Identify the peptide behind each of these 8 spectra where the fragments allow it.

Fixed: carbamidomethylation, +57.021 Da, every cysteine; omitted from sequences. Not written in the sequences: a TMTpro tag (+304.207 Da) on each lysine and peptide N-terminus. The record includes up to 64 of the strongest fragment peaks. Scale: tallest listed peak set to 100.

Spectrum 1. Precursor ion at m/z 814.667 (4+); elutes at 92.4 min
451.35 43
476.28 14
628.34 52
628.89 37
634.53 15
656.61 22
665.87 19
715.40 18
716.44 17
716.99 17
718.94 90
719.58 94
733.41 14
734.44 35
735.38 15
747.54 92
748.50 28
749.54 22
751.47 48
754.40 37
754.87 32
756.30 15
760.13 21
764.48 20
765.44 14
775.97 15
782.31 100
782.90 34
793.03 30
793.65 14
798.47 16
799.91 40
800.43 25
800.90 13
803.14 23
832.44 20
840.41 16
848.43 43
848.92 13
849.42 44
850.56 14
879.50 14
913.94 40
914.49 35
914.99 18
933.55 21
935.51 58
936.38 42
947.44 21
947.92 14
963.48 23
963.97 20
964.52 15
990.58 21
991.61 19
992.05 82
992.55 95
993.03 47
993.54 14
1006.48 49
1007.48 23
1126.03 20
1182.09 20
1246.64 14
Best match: LEGDLTGPSVGVEVPDVELECPDAK plus a sodium ion in place of a proton (+21.982 Da), site not determined (confidence 90%)
Neutral mass: 3254.639 Da
What each peak is: 451.35 y1, 734.44 y4, 751.47 y10++, 799.91 y11++, 849.42 y12++, 913.94 y13++, 963.48 y14++, 992.05 y15++, 719.58 b4, 832.44 b5, 933.55 b6, 990.58 b7, 715.40 b12++, 935.51 b16++, 1182.09 b20++, 735.38 y4 isotope

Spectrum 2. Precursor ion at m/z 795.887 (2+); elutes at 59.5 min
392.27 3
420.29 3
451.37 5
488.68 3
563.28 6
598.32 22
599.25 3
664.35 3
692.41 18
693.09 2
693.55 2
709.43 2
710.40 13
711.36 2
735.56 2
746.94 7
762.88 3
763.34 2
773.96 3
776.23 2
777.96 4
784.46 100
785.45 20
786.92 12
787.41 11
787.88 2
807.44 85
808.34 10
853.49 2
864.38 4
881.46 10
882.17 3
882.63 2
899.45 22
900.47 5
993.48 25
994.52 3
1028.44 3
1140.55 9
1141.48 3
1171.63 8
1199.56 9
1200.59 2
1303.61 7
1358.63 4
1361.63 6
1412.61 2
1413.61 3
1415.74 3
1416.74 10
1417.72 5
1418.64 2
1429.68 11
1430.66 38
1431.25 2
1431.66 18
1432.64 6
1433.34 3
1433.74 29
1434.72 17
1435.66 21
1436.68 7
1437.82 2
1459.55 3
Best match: SGNEN(deam)GEFYLR (confidence 99%)
Formula: C63[13C]7H104N16[15N]2O24; Monoisotopic mass: 1589.7646 Da; Share of listed intensity explained: 64%; Neutral mass: 1589.759 Da; Stretches of unproven order: G2-N3
What each peak is: 451.37 y3, 598.32 y4, 784.46 y6, 899.45 y7, 1028.44 y8, 1199.56 y10, 392.27 b1, 563.28 b3, 692.41 b4, 807.44 b5, 864.38 b6, 993.48 b7, 1140.55 b8, 1303.61 b9, 1416.74 b10, 709.43 y5-H2O, 710.40 y5-NH3, 881.46 y7-H2O, 664.35 a4, 786.92 prec-H2O++, 599.25 y4 isotope, 711.36 y5-NH3 isotope, 785.45 y6 isotope, 808.34 b5 isotope, 900.47 y7 isotope, 994.52 b7 isotope, 1141.48 b8 isotope, 1200.59 y10 isotope, 1417.72 b10 isotope

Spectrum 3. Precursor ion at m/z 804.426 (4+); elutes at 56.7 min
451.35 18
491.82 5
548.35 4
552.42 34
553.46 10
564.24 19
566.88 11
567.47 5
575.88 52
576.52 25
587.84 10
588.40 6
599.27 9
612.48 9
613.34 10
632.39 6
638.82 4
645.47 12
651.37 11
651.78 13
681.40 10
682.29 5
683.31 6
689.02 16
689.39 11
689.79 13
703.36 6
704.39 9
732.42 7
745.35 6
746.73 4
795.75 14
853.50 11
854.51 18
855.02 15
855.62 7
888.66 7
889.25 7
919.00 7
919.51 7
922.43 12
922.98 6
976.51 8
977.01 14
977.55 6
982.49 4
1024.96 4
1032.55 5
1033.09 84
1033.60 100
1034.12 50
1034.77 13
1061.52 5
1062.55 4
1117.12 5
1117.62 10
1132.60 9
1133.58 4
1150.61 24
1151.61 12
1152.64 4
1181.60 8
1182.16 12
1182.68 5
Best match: QAEVANQETKEDLPAEN(deam)GETK (confidence 90%)
Formula: C118[13C]21H227N29[15N]6O50; Monoisotopic mass: 3213.6823 Da; Share of listed intensity explained: 40%; Neutral mass: 3213.675 Da; Stretches of unproven order: Q1-V4, A5-K10, P14-A15, N17-G18
What each peak is: 451.35 y1, 552.42 y2, 681.40 y3, 853.50 y5, 982.49 y6, 491.82 y6++, 1150.61 y8, 575.88 y8++, 632.39 y9++, 732.42 b4, 854.51 b10++, 919.00 b11++, 977.01 b12++, 1033.09 b13++, 1117.12 b15++, 1181.60 b16++, 1132.60 y8-H2O, 553.46 y2 isotope, 682.29 y3 isotope, 1151.61 y8 isotope

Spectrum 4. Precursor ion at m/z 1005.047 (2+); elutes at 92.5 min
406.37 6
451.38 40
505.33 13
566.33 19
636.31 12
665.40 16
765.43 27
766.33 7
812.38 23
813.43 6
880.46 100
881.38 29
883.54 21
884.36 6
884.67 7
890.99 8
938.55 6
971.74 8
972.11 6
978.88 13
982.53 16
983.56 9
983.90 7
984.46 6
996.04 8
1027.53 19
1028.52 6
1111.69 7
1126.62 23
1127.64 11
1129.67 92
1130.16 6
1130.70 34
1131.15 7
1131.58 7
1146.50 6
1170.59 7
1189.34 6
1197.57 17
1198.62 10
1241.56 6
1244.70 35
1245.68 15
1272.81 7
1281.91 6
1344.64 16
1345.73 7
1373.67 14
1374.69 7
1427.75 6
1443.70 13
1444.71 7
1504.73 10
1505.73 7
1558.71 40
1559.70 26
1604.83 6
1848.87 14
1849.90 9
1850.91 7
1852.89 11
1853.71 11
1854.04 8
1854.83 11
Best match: TVMEN(deam)FVAFVDK (confidence 99%)
Formula: C80[13C]14H147N15[15N]4O26S; Monoisotopic mass: 2008.0836 Da; Share of listed intensity explained: 76%; Neutral mass: 2008.079 Da; Stretches of unproven order: none
What each peak is: 451.38 y1, 566.33 y2, 665.40 y3, 812.38 y4, 883.54 y5, 982.53 y6, 1129.67 y7, 1244.70 y8, 1373.67 y9, 1504.73 y10, 406.37 b1, 505.33 b2, 636.31 b3, 765.43 b4, 880.46 b5, 1027.53 b6, 1126.62 b7, 1197.57 b8, 1344.64 b9, 1443.70 b10, 1558.71 b11, 1111.69 y7-H2O, 996.04 prec-H2O++, 766.33 b4 isotope, 813.43 y4 isotope, 881.38 b5 isotope, 884.36 y5 isotope, 983.56 y6 isotope, 1028.52 b6 isotope, 1127.64 b7 isotope, 1198.62 b8 isotope, 1245.68 y8 isotope, 1345.73 b9 isotope, 1374.69 y9 isotope, 1444.71 b10 isotope, 1505.73 y10 isotope, 1559.70 b11 isotope

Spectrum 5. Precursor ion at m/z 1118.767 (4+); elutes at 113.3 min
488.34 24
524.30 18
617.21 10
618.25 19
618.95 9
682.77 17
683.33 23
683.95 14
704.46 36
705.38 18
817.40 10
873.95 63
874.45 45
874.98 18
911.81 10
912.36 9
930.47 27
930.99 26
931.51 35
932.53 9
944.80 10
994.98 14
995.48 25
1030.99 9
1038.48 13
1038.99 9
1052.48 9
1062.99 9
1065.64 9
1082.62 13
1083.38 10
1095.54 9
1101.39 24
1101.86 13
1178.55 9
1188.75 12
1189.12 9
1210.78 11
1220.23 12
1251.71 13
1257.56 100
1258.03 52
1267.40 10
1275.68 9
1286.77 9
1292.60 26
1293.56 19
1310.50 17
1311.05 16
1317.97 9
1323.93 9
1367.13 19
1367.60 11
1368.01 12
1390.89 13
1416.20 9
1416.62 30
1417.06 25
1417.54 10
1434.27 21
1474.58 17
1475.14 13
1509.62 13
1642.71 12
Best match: SRDN(deam)GPDGMEPEGVIESNWNEIVDSFDDMNLSESLLR (confidence 90%)
Formula: C182[13C]7H292N48[15N]2O71S2; Monoisotopic mass: 4471.0392 Da; Share of listed intensity explained: 38%; Neutral mass: 4471.039 Da; Stretches of unproven order: S1-D7, G8-M9, P11-V14, N20-E21, I22-V23, D24-F26, D27-M29, S34-R37
What each peak is: 488.34 y4, 617.21 y5, 704.46 y6, 817.40 y7, 931.51 y8, 1292.60 y11, 524.30 b7++, 618.25 b9++, 682.77 b10++, 873.95 b14++, 930.47 b15++, 994.98 b16++, 1038.48 b17++, 1095.54 b18++, 1188.75 b19++, 1310.50 b21++, 1416.62 b23++, 1275.68 y11-NH3, 1509.62 y13-NH3, 705.38 y6 isotope, 1293.56 y11 isotope

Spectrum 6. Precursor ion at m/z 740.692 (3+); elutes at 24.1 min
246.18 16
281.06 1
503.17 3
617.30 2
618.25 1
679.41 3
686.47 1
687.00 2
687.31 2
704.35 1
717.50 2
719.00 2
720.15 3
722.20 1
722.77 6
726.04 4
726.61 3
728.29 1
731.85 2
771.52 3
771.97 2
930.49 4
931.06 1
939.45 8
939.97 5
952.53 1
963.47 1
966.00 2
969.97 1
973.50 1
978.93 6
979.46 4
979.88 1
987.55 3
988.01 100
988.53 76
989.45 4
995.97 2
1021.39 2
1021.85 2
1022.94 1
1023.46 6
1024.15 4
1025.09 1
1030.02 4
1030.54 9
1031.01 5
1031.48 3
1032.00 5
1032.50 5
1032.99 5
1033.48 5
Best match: TGSESSQTGTSTTSSRN(deam)AR (confidence 60%)
Neutral mass: 2219.054 Da
What each peak is: 246.18 y2, 771.52 y15++, 679.41 b4, 930.49 b16++, 988.01 b17++, 1023.46 b18++

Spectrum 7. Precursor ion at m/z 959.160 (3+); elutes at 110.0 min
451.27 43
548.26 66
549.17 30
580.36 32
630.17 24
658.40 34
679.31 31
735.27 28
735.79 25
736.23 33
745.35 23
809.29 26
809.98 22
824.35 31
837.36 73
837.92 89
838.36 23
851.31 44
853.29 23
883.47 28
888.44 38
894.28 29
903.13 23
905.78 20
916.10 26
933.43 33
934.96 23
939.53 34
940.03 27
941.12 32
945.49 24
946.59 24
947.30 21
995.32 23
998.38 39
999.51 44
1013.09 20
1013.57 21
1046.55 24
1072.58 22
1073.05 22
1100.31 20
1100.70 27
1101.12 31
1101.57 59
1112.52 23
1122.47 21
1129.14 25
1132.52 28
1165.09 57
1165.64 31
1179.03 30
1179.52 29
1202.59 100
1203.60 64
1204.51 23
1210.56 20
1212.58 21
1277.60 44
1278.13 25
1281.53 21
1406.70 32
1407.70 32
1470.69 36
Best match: GYYEQTGVGPLPVVLFN(deam)GMPFER (confidence 98%)
Formula: C128[13C]7H200N28[15N]2O37S; Monoisotopic mass: 2874.4587 Da; Share of listed intensity explained: 42%; Neutral mass: 2874.458 Da; Stretches of unproven order: G1-Q5, G7-V8, G9-L11, P12-V13, F21-R23
What each peak is: 451.27 y3, 548.26 y4, 679.31 y5, 736.23 y6, 851.31 y7, 998.38 y8, 1210.56 y10, 1406.70 y12, 837.92 y15++, 945.49 b5, 1046.55 b6, 1202.59 b8, 735.27 b11++, 883.47 b14++, 939.53 b15++, 1013.09 b16++, 1165.09 b19++, 1277.60 b21-H2O++, 549.17 y4 isotope, 1203.60 b8 isotope, 1407.70 y12 isotope

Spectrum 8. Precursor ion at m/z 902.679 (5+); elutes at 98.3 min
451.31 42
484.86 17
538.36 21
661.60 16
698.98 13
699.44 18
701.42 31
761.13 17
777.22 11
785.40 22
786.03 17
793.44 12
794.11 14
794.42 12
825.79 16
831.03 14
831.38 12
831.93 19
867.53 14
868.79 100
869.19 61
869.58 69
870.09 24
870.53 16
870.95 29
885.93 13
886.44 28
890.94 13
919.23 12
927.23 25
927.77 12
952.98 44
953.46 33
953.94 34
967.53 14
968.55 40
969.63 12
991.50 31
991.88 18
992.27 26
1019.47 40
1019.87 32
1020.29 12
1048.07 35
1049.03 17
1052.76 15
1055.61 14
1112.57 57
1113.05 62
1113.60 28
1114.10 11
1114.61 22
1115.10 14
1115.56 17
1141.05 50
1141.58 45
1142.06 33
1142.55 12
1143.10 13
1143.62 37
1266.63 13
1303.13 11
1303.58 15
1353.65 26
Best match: KLDDQSEDEALELEGPLITPGSGSIYSSPGLYSK via the M+1 peak (confidence 90%)
Formula: C181[13C]21H322N40[15N]6O68; Monoisotopic mass: 4507.3679 Da; Share of listed intensity explained: 30%; Neutral mass: 4508.359 Da (M+1 peak); Stretches of unproven order: K1-L11, P16-I18, T19-S27, P29-L31
What each peak is: 451.31 y1, 538.36 y2, 701.42 y3, 968.55 y6, 484.86 y6++, 1055.61 y7, 952.98 y16++, 1115.10 y19++, 1143.62 y20++, 927.23 b11++, 991.50 b12++, 1048.07 b13++, 1113.05 b14++, 1141.05 b15++, 1303.13 b18++, 969.63 y6 isotope

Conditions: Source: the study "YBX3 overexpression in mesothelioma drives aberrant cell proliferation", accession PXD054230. The sample analysed here came from Homo sapiens. Experimental condition: material: cultured cells; mixed conditions: mesothelioma patient-derived cell lines 7T, 8T, 13T and healthy primary control cells. Digestion enzyme: trypsin. Instrument and fragmentation method: Orbitrap Fusion Lumos, CID. Fragments were measured at unit resolution, so match them within 0.5 m/z.